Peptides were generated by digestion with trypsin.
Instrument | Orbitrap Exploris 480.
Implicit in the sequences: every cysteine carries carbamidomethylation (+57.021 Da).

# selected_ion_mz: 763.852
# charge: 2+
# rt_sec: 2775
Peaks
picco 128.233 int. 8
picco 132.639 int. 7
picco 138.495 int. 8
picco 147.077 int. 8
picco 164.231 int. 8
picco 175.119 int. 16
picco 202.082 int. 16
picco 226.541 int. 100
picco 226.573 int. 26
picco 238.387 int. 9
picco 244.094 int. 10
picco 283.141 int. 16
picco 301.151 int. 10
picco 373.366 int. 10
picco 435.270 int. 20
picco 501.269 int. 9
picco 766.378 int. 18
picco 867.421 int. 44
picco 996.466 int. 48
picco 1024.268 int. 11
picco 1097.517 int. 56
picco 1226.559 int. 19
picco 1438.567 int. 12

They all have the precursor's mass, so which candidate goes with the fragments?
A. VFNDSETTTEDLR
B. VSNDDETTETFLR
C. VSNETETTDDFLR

(C)
Matched b and y fragment ions: 1 for A, 4 for B and 8 for C.

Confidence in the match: 99%
Peak assignments: 175.119 -> y1, 202.082 -> internal-SN, 244.094 -> internal-NE, 283.141 -> b3-H2O, 301.151 -> b3, 435.270 -> y3, 766.378 -> y6, 867.421 -> y7, 996.466 -> y8, 1097.517 -> y9, 1226.559 -> y10